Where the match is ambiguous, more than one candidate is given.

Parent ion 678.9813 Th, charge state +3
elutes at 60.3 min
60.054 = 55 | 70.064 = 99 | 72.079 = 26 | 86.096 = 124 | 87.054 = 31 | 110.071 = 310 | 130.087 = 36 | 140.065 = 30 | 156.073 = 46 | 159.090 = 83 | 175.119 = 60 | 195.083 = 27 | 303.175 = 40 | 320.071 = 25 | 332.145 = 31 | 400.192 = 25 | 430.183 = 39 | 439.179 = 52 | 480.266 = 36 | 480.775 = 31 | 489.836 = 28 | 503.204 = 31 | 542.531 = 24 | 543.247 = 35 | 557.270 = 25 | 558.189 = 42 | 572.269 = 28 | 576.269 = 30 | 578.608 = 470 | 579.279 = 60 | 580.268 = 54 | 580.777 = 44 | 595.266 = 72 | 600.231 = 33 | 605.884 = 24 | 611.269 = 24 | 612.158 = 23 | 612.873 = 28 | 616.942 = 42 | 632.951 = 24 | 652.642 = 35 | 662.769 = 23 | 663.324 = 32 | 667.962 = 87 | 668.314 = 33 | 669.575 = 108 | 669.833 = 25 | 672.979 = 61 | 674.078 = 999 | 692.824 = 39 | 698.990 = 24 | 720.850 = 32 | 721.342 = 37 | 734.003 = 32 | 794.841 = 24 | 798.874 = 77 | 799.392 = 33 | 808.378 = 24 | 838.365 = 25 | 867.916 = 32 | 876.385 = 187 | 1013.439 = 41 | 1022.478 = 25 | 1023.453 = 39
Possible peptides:
- WDHGVGWLAHPDETMQR (confidence 0.90)
Mods: none; Elemental formula: C90H127N27O26S; Explained intensity: 42%; Backbone bonds with an ion: 8 of 16; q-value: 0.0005; Precursor neutral mass: 2033.922 Da; Residues whose order the peaks leave open: W1-D2, G4-V5, G6-W7, L8-A9, P11-M15
Annotated peaks:
60.054 = 55 <?> | 70.064 = 99 <imm(P)> | 72.079 = 26 <imm(V)> | 86.096 = 124 <imm(L/I)> | 87.054 = 31 <?> | 110.071 = 310 <imm(H)> | 130.087 = 36 <?> | 140.065 = 30 <?> | 156.073 = 46 <?> | 159.090 = 83 <imm(W)> | 175.119 = 60 <y1> | 195.083 = 27 <?> | 303.175 = 40 <y2> | 320.071 = 25 <?> | 332.145 = 31 <?> | 400.192 = 25 <?> | 430.183 = 39 <y7-17^2+> | 439.179 = 52 <b3> | 480.266 = 36 <?> | 480.775 = 31 <?> | 489.836 = 28 <?> | 503.204 = 31 <?> | 542.531 = 24 <?> | 543.247 = 35 <?> | 557.270 = 25 <?> | 558.189 = 42 <?> | 572.269 = 28 <?> | 576.269 = 30 <?> | 578.608 = 470 <y15^3+> | 579.279 = 60 <?> | 580.268 = 54 <b10^2+> | 580.777 = 44 <?> | 595.266 = 72 <b5> | 600.231 = 33 <?> | 605.884 = 24 <?> | 611.269 = 24 <?> | 612.158 = 23 <?> | 612.873 = 28 <?> | 616.942 = 42 <?> | 632.951 = 24 <?> | 652.642 = 35 <?> | 662.769 = 23 <?> | 663.324 = 32 <?> | 667.962 = 87 <?> | 668.314 = 33 <?> | 669.575 = 108 <?> | 669.833 = 25 <?> | 672.979 = 61 <precursor-18^3+> | 674.078 = 999 <?> | 692.824 = 39 <?> | 698.990 = 24 <?> | 720.850 = 32 <y12^2+> | 721.342 = 37 <?> | 734.003 = 32 <?> | 794.841 = 24 <?> | 798.874 = 77 <y14^2+> | 799.392 = 33 <?> | 808.378 = 24 <?> | 838.365 = 25 <b7> | 867.916 = 32 <?> | 876.385 = 187 <y7> | 1013.439 = 41 <y8> | 1022.478 = 25 <b9> | 1023.453 = 39 <?>

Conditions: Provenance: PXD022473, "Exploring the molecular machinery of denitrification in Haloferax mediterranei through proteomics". The analysed material came from Haloferax mediterranei ATCC 33500. Protease: trypsin. How were the ions fragmented? By CID.